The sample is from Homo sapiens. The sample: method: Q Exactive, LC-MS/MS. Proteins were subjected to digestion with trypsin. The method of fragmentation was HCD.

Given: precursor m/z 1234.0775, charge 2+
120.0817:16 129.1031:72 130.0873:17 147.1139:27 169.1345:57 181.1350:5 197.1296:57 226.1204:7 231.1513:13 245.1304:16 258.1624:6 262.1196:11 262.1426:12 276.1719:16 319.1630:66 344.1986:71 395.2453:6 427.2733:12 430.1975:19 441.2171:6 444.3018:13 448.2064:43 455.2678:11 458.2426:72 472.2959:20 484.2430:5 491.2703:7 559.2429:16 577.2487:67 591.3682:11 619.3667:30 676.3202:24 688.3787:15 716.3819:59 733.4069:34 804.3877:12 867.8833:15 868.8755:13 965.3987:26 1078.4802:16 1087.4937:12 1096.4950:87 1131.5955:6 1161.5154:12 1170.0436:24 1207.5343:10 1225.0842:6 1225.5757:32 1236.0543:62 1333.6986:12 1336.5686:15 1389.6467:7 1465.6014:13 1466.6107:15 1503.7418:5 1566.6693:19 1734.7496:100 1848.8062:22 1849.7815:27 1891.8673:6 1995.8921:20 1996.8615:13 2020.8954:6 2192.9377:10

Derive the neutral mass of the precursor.
Neutral mass: 2466.140 Da; formula: (m/z − 1.00728) × 2.

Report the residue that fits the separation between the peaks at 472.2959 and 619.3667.
The distance between the peaks is 147.0708, which fits the residue mass of phenylalanine (F), 147.0684.

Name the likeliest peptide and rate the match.
1. KFPVFNPATEEELC[Carbamidomethyl]Q[Deamidated]VEEGDK (confident, 99%)

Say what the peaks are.
y1: 147.1139
y2: 262.1426
y3: 319.1630
y4: 448.2064
y5: 577.2487
y6: 676.3202
y8: 965.3987
y9: 1078.4802
y10: 1207.5343
y11: 1336.5686
y12: 1465.6014
y13: 1566.6693
y15: 1734.7496
y15++: 867.8833
y16: 1848.8062
y17: 1995.8921
y19++: 1096.4950
y20++: 1170.0436
b2: 276.1719
b4: 472.2959
b5: 619.3667
b6: 733.4069
b10: 1131.5955
y1-H2O: 129.1031
y1-NH3: 130.0873
y4-H2O: 430.1975
y5-H2O: 559.2429
y19-H2O++: 1087.4937
y20-NH3++: 1161.5154
b2-H2O: 258.1624
b4-NH3: 455.2678
b6-NH3: 716.3819
a4: 444.3018
a5: 591.3682
p-H2O++: 1225.0842
p-NH3++: 1225.5757
internal-PV-CO: 169.1345
internal-PV: 197.1296
internal-FP: 245.1304
internal-FN: 262.1196
internal-FPV: 344.1986
internal-PVFN: 458.2426
internal-FPVF: 491.2703
immonium F: 120.0817
y12 13C: 1466.6107